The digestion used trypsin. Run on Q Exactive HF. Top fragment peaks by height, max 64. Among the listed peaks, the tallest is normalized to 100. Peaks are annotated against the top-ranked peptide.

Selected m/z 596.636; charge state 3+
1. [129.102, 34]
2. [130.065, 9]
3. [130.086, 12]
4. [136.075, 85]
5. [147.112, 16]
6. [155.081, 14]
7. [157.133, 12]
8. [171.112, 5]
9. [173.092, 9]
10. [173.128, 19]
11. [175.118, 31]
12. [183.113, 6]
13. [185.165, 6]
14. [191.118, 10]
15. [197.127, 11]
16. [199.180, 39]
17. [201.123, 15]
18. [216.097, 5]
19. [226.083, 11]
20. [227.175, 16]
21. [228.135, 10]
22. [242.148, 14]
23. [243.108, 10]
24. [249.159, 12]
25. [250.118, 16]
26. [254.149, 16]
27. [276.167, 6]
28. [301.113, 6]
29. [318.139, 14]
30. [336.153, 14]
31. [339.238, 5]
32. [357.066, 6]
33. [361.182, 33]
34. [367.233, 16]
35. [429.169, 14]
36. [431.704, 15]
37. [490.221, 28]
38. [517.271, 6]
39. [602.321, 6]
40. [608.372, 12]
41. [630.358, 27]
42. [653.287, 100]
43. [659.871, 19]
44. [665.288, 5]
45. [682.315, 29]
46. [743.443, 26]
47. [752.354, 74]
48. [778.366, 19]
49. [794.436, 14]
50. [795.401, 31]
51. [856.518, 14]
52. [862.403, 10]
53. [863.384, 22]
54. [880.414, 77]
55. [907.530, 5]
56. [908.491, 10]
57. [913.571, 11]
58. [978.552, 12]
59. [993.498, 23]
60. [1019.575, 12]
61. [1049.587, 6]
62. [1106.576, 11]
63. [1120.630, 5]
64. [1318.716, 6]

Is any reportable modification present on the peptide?
No modifications to list.

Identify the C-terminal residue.
R, arginine.

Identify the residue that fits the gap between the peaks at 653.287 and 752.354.
Delta = 99.067; match: valine (V) (residue mass 99.068).

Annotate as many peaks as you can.
y1 at 175.118; y3 at 361.182; y4 at 490.221; y5 at 653.287; y6 at 752.354; y7 at 880.414; y8 at 993.498; y9 at 1106.576; b3 at 301.113; b4 at 429.169; b7 at 682.315; b8 at 795.401; y5-H2O++ at 318.139; y7-H2O at 862.403; y7-NH3 at 863.384; y7-H2O++ at 431.704; b7-NH3 at 665.288; b8-NH3 at 778.366; internal PG at 155.081; internal LI-CO at 199.180; internal LI at 227.175; internal QV at 228.135; internal IQ at 242.148; internal NQ at 243.108; internal PGV at 254.149; internal PGVL at 367.233; internal PGVLIQ at 608.372; Y immonium at 136.075

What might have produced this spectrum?
ADNQPGVLIQVYEGER
Chance of being right: 99%

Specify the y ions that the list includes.
y1, y3, y4, y5, y6, y7, y8 and y9.

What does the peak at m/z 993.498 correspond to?
At m/z 993.498 the ion is y8, which denotes the last 8 residues (IQVYEGER), charge 1+.

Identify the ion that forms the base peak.
The m/z 653.287 peak is y5, meaning the last 5 residues (YEGER), charge 1+.